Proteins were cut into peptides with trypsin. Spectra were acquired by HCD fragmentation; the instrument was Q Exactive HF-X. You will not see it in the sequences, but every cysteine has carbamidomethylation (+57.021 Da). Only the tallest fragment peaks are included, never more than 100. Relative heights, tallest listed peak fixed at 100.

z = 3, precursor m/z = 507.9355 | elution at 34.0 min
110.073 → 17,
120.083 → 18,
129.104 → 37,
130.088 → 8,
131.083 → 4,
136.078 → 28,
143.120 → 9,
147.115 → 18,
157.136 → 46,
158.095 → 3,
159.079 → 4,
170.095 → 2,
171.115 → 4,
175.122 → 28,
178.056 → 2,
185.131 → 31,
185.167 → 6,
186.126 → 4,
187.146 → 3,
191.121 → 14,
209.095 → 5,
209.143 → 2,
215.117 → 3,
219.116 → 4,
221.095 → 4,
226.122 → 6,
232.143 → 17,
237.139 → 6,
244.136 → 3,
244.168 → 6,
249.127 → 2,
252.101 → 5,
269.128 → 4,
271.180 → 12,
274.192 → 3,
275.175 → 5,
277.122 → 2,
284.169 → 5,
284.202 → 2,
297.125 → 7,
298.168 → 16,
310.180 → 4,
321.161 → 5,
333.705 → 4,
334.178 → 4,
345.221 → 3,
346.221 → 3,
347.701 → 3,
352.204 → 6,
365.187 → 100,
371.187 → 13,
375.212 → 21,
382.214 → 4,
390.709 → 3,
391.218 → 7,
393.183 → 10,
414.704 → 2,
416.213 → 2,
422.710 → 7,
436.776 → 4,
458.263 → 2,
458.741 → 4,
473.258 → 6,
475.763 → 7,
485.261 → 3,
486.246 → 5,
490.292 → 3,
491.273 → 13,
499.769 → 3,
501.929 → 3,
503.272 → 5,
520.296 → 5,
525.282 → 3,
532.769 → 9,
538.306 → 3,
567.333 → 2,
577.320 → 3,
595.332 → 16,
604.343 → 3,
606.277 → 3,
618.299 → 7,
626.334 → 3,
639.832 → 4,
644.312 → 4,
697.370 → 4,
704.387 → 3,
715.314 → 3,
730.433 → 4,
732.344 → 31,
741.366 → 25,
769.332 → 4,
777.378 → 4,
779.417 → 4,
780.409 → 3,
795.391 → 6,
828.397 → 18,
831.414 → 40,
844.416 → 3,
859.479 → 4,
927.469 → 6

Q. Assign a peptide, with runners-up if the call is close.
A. DKTIHVSPGNYYK
Certainty: 99%
Could also be: none

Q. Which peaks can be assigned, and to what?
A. 110.073 -> H immonium, 129.104 -> y1-H2O, 130.088 -> y1-NH3, 136.078 -> Y immonium, 147.115 -> y1, 226.122 -> b2-H2O, 244.136 -> b2, 269.128 -> internal PGN, 298.168 -> b5(2+), 310.180 -> y2, 347.701 -> b6(2+), 352.204 -> internal TIH, 371.187 -> y6(2+), 382.214 -> b7-H2O(2+), 391.218 -> b7(2+), 414.704 -> y7(2+), 458.263 -> b4, 501.929 -> parent-H2O(3+), 525.282 -> b10(2+), 532.769 -> y9(2+), 567.333 -> a5, 577.320 -> b5-H2O, 595.332 -> b5, 639.832 -> y11(2+), 644.312 -> y5, 741.366 -> y6, 828.397 -> y7, 927.469 -> y8
Probably co-isolated: ALVNDQPMK (2+, m/z 508.27): 185.131 -> b2, 284.202 -> b3, 375.212 -> y3, 503.272 -> y4, 618.299 -> y5, 732.344 -> y6, 831.414 -> y7